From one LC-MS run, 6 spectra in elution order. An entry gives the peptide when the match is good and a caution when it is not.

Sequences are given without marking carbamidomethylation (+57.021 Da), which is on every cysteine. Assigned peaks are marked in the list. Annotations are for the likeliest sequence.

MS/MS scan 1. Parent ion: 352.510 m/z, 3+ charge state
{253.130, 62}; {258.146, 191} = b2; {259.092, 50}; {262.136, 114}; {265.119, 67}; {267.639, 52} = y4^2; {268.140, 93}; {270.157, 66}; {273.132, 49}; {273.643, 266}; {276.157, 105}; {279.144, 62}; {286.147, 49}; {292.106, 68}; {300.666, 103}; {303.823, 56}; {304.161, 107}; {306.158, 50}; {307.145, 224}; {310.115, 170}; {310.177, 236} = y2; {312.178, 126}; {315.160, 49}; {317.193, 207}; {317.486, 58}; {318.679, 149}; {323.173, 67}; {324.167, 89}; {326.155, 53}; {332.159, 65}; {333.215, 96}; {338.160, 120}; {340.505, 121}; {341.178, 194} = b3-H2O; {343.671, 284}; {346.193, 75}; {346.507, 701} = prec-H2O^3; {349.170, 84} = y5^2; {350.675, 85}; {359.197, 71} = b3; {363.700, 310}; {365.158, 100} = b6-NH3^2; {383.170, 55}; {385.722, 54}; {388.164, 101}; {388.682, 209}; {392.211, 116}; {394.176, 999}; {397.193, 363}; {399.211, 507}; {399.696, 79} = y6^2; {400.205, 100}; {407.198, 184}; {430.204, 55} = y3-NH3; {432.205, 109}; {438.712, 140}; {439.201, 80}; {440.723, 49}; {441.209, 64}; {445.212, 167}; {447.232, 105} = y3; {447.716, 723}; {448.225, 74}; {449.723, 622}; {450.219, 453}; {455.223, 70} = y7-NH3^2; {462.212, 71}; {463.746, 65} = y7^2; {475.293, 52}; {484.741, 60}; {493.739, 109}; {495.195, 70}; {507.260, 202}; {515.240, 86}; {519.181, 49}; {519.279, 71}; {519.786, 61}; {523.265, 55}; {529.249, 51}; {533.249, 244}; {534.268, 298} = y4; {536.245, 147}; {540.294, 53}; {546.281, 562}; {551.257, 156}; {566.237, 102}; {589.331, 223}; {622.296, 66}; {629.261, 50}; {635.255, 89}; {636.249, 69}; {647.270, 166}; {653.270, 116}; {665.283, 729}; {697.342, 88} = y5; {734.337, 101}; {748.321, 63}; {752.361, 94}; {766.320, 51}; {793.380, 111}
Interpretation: EKTYSHYK (confidence 0.99)
Share of listed intensity explained: 16%

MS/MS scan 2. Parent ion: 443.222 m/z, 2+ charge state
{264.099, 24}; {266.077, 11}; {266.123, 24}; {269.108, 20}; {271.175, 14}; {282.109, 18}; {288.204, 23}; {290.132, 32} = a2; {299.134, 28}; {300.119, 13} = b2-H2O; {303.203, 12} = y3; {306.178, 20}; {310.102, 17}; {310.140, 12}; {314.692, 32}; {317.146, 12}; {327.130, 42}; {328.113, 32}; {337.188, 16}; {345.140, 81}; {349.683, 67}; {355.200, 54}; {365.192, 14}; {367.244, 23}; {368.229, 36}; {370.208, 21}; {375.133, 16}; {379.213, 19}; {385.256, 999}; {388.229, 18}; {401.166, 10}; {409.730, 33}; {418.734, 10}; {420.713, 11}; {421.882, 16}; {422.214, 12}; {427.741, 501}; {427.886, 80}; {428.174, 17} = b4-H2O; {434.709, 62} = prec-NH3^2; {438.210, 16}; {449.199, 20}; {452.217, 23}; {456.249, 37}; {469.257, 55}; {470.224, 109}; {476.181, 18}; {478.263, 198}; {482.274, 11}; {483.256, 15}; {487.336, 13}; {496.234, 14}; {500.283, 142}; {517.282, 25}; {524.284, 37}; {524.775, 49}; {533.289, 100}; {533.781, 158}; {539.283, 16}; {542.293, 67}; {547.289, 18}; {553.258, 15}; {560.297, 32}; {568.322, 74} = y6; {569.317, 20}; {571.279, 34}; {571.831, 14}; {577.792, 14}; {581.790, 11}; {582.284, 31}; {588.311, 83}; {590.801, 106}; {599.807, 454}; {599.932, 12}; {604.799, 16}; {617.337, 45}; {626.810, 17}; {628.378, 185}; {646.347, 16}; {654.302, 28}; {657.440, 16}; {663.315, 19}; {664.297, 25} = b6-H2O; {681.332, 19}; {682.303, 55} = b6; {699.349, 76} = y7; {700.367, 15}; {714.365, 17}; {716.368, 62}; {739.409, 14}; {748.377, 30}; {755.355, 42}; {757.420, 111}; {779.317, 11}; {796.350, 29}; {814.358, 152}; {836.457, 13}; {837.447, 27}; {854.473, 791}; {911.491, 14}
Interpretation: WMAGHVGK (confidence 0.60)
Probably mixed in: MDQTPEKDPLR/3 at m/z 443.89, with y2 (288.204), b3 (375.133), y3 (385.256), b4 (476.181), y4 (500.283), y5 (628.378), y6 (757.420), y7 (854.473)

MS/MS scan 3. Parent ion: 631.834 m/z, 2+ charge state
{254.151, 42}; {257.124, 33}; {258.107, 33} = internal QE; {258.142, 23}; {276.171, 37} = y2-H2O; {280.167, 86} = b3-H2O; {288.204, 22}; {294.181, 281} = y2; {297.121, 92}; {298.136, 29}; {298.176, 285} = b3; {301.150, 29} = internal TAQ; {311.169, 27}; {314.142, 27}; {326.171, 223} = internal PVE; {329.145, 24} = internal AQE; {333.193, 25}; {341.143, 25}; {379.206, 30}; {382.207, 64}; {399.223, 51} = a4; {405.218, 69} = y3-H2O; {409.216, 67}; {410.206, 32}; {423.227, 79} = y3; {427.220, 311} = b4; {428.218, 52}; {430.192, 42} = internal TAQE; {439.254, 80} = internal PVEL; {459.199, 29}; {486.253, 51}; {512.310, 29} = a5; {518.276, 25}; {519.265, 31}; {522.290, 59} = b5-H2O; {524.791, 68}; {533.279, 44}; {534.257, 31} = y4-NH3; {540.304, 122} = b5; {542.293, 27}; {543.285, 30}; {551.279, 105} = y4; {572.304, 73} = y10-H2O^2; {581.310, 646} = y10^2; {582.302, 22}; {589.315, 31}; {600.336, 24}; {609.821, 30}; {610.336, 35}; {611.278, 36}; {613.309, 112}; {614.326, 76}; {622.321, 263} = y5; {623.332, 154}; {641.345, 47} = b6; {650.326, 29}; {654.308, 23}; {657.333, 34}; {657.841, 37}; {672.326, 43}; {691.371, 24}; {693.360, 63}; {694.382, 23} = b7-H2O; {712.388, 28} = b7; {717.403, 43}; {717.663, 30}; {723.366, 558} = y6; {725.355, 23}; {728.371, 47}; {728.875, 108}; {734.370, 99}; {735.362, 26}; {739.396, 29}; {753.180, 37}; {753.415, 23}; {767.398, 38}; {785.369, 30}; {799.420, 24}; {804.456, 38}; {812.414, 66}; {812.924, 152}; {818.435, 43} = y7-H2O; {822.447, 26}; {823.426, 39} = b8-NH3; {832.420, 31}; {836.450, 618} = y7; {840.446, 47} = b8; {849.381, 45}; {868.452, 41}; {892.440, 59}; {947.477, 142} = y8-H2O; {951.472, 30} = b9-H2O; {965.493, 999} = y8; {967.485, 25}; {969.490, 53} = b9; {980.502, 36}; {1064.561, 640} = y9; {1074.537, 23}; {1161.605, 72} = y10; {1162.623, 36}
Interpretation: TPVELTAQEFK (confidence 0.99)
Share of listed intensity explained: 69%

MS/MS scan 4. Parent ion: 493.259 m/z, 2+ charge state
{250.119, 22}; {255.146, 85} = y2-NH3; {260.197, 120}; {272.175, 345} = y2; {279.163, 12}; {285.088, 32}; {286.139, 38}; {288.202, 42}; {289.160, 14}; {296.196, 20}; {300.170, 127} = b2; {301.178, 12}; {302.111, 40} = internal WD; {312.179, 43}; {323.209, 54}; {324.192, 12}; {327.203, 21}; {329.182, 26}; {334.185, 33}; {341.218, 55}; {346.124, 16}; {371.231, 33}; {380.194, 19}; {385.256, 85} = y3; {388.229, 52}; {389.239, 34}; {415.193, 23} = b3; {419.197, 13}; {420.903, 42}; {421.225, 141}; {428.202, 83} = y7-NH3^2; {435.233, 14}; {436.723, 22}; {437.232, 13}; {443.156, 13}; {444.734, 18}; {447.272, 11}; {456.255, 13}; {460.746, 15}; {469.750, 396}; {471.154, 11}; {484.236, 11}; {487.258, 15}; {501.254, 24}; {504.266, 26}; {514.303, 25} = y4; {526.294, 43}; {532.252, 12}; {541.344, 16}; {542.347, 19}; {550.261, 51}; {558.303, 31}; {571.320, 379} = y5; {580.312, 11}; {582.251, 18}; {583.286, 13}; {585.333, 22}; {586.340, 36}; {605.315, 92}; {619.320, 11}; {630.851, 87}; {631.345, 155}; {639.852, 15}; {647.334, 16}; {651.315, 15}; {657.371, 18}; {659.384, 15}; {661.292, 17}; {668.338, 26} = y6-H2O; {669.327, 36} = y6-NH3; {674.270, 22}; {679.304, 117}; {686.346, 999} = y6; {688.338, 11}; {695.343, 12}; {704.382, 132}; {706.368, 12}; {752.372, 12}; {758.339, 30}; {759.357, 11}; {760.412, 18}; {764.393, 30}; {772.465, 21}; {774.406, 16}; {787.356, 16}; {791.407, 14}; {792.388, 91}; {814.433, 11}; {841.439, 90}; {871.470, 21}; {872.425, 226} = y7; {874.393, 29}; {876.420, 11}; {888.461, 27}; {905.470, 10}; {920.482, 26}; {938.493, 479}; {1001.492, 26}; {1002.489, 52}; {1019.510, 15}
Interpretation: LWDGELPR (confidence 0.99)
Share of listed intensity explained: 41%
Probably mixed in: TVQVIPHVTDEIK/3 at m/z 493.61, with y2 (260.197), b3 (329.182), y3 (389.239), y4 (504.266), y5 (605.315), y6 (704.382), y7 (841.439), y8 (938.493)

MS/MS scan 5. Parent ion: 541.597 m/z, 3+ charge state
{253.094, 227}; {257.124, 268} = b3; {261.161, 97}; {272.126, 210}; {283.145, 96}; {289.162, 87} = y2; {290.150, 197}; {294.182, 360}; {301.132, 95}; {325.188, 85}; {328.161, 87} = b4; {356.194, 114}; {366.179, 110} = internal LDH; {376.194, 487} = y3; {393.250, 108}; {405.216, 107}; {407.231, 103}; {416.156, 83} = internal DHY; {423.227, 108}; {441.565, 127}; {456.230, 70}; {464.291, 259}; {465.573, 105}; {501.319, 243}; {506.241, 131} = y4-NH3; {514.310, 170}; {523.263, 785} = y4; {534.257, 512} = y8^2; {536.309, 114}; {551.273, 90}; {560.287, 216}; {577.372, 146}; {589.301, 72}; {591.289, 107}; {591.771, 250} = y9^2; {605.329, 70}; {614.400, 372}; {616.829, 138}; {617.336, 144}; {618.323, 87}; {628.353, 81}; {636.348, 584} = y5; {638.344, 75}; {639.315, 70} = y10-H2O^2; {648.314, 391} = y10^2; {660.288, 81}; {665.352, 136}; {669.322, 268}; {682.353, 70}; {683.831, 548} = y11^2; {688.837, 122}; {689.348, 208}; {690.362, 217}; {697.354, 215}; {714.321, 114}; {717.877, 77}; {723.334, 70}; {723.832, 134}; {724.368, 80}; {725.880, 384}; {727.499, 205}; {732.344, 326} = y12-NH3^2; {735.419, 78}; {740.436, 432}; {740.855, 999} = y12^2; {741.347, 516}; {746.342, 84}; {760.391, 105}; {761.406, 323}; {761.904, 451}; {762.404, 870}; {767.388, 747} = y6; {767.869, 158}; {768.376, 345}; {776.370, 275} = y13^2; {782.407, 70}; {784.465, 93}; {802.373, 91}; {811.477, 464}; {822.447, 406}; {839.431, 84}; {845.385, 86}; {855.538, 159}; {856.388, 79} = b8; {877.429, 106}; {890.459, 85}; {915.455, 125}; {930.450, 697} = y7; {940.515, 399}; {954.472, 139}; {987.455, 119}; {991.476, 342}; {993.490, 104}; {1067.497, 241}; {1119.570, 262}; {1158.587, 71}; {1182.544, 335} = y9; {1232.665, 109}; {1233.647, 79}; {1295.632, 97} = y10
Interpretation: AANALDHYMLFSNR (confidence 0.99)
Share of listed intensity explained: 36%
Probably mixed in: VAAFLKNDPELEFK/3 at m/z 540.96, with y2 (294.182), y3 (423.227), y4 (536.309), y5 (665.352), y6 (762.404), y7 (877.429), y8 (991.476), y9 (1119.570)

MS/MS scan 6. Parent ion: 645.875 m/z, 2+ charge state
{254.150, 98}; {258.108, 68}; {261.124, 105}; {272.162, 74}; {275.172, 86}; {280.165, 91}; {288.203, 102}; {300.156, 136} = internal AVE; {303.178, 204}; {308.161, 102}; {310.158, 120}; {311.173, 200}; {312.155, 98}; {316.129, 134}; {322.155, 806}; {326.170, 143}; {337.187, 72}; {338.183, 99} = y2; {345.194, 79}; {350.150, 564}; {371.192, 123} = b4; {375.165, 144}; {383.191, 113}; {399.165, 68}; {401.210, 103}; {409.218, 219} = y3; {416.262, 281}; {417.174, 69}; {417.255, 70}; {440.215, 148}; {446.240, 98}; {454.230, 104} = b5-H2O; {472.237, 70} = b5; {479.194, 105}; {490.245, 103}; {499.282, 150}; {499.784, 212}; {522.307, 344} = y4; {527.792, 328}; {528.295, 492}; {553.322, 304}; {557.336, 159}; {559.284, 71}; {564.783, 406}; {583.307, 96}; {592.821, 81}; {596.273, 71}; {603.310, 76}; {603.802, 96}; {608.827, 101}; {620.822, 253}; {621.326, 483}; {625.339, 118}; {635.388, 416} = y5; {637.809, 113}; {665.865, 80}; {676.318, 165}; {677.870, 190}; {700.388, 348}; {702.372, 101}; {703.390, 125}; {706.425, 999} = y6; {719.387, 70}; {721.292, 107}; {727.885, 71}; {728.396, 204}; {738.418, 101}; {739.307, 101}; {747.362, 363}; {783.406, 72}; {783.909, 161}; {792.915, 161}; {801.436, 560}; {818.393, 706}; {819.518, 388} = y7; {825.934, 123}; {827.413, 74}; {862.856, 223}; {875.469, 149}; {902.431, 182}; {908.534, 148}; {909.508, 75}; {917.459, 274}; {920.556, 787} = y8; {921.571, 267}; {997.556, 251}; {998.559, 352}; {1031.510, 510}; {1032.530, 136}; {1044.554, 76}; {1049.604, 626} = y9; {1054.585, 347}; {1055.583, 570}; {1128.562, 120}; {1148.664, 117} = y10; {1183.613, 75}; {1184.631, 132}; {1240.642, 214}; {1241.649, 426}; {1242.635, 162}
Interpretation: AAVETLAIIAYR (confidence 0.99)
Share of listed intensity explained: 21%
Probably mixed in: YWETLGEGPVTFHLQR/3 at m/z 644.99, with y2 (303.178), b2 (350.150), y3 (416.262), b3 (479.194), y4 (553.322), y5 (700.388), y6 (801.436), y8 (997.556), y9 (1054.585), y11 (1240.642)

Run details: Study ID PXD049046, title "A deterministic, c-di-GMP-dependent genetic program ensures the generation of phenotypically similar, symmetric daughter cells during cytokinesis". Sample from Myxococcus xanthus. Sample details: material: cells; treatment: biotin 100 µM and cephalexin 35 µg/ml; time: 4 h; medium: 1% CTT liquid medium; extract: streptavidin enrichment of biotinylated proteins, on-bead tryptic digest. Proteins were proteolysed with trypsin. Mass spectrometer Orbitrap Exploris 480, fragmentation HCD.